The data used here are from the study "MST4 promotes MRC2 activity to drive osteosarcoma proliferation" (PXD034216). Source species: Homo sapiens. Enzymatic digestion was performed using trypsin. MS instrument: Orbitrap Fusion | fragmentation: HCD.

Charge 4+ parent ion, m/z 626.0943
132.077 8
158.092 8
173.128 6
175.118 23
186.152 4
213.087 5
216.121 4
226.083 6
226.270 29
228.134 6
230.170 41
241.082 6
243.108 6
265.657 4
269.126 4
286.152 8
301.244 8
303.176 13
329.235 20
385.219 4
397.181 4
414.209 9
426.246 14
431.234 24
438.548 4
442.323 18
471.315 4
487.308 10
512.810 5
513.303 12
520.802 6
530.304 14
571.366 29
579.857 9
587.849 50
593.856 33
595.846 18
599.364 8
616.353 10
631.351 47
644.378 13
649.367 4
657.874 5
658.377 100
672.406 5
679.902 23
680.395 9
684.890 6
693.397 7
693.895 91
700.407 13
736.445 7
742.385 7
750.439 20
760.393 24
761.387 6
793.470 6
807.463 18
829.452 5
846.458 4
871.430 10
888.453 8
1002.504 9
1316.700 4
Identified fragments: 175.118 = y1, 303.176 = y2, 431.234 = y3, 216.121 = y3++, 530.304 = y4, 265.657 = y4++, 631.351 = y5, 760.393 = y6, 888.453 = y7, 1002.504 = y8, 329.235 = b1, 442.323 = b2, 571.366 = b3, 700.407 = b4, 829.452 = b5, 593.856 = b6++, 658.377 = b7++, 693.895 = b8++, 750.439 = b9++, 807.463 = b10++, 158.092 = y1-NH3, 286.152 = y2-NH3, 414.209 = y3-NH3, 742.385 = y6-H2O, 871.430 = y7-NH3, 649.367 = b7-H2O++, 684.890 = b8-H2O++, 301.244 = a1, 228.134 = internal IN, 243.108 = internal NQ, 487.308 = internal EK(tmt), 616.353 = internal EEK(tmt), 230.170 = cleaved tag
Rank 1: (tmt)-VLEEEK(tmt)EAINQETVQQR
Probability correct: 0.99
Formula: C101[13C]8H183N27[15N]2O37 | Mass error: -2.3 ppm | Intensity explained: 69% | Bond coverage: 16 of 16 | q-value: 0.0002 | From protein: Microtubule-associated protein 2 (MAP2, P11137) | Position in protein: 407-423 | Precursor neutral mass: 2500.348 Da